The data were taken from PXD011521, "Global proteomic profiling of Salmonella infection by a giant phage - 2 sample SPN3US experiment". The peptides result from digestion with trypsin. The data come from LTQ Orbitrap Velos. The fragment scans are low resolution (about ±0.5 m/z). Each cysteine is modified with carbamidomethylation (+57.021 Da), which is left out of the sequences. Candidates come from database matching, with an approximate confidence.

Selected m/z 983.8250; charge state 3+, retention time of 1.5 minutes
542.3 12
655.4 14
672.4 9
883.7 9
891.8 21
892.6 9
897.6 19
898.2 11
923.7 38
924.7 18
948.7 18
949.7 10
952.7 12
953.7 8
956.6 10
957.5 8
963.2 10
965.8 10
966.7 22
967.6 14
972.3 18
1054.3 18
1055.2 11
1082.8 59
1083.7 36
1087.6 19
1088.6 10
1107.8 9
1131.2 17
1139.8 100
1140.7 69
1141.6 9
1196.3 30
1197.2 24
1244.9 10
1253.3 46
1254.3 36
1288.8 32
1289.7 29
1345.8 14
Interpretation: FLLANLNGFNPATDM[Oxidation]VKPEEMVVLDR (70%) or FLLANLNGFNPATDMVKPEEM[Oxidation]VVLDR (20%)
Identified fragments (first sequence):
| m/z | ion |
|---|---|
| 1087.6 | y9 |
| 923.7 | y16 2+ |
| 1054.3 | y18 2+ |
| 1082.8 | y19 2+ |
| 1139.8 | y20 2+ |
| 1196.3 | y21 2+ |
| 1253.3 | y22 2+ |
| 1288.8 | y23 2+ |
| 672.4 | b6 |
| 542.3 | b5-NH3 |
| 655.4 | b6-NH3 |
| 1088.6 | y9 isotope |